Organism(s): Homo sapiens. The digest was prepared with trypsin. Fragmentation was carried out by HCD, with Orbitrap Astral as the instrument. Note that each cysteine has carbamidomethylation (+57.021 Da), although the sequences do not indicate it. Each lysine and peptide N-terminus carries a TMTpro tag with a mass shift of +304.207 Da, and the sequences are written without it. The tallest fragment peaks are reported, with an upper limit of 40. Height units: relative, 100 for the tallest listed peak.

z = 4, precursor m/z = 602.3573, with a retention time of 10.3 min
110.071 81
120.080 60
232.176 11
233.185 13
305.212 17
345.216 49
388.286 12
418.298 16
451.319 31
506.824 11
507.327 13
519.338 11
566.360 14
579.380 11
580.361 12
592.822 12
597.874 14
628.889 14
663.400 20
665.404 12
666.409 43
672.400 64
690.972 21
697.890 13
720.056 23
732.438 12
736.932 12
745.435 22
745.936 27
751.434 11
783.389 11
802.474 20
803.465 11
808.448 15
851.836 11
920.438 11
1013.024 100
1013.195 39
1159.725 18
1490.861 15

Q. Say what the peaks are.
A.
451.319	y1 +K
579.380	y2 +Q
666.409	y3 +S
803.465	y4 +H
697.890	y9++
418.298	b1 +I
345.216	b3++ +RD
506.824	b6++ +PIL
1159.725	b7 +F
580.361	b7++
628.889	b8++ +P
672.400	b9++ +S
1490.861	b10 +F
745.936	b10++
802.474	b11++ +I
745.435	y10-H2O++
663.400	b9-H2O++
736.932	b10-H2O++
110.071	immonium H
120.080	immonium F
305.212	tag ion
507.327	b6++ iso1

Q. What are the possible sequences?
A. IRDPILFPSFIHSQK
P(correct): 0.99

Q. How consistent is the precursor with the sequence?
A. m/z (calc) = 602.3593; error = -3.3 ppm.